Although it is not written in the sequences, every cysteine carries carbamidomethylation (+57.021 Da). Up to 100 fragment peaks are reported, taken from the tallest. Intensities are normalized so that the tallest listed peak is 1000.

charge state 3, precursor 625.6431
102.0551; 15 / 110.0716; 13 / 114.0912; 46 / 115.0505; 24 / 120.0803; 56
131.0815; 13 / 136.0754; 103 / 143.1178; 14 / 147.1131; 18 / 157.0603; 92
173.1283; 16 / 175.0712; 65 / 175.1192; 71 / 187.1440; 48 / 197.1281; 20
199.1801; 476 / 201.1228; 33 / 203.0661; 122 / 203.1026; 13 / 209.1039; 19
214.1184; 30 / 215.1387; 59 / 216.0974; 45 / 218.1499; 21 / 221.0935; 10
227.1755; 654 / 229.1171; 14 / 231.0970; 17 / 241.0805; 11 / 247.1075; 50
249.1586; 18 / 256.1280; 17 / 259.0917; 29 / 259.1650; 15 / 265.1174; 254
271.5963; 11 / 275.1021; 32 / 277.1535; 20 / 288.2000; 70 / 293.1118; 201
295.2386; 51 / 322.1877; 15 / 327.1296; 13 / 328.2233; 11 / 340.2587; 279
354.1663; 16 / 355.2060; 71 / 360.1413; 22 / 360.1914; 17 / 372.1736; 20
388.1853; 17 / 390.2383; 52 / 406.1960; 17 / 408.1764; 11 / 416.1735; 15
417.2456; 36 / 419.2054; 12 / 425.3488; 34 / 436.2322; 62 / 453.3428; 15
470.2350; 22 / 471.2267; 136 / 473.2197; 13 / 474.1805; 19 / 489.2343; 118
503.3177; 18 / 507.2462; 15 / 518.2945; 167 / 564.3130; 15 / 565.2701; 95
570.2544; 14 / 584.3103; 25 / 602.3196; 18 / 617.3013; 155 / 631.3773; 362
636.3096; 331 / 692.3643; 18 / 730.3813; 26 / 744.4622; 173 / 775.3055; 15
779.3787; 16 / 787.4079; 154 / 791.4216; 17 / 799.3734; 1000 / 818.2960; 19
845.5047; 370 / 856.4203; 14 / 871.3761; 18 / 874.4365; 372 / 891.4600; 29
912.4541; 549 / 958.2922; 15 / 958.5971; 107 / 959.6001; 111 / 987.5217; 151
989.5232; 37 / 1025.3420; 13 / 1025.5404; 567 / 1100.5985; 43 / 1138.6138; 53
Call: SDVNTEELISGIFDHAK
Conf.: 0.99
Modifications: none; Formula: C81H127N21O30; Calculated monoisotopic mass: 1873.9058 Da; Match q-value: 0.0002; Organism: Drosophila melanogaster; Precursor neutral mass: 1873.907 Da
Fragment assignments:
ion	m/z
imm E	102.0551
imm H	110.0716
imm F	120.0803
y1	147.1131
a2	175.0712
y2-17	201.1228
b2	203.0661
y2	218.1499
y3	355.2060
b4	416.1735
y4	470.2350
y5	617.3013
y6	730.3813
b7	775.3055
y7	787.4079
y8-18	856.4203
b8-17	871.3761
y8	874.4365
y9	987.5217
y10	1100.5985
Another precursor seems to contribute: LLLLYAENFR, 2+, precursor 626.36. Ions: y1 175.1192, b2 227.1755, y2 322.1877, b3 340.2587, b4 453.3428, y4 565.2701, y5 636.3096, y6 799.3734, y7 912.4541, y8 1025.5404, y9 1138.6138

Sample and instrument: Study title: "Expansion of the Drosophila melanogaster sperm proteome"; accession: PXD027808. Sample species: Drosophila melanogaster. Sample conditions: strain: w1118; material: sperm from seminal vesicles; time: 7 days old; medium: cornmeal medium. Digest: trypsin. Run on Q Exactive.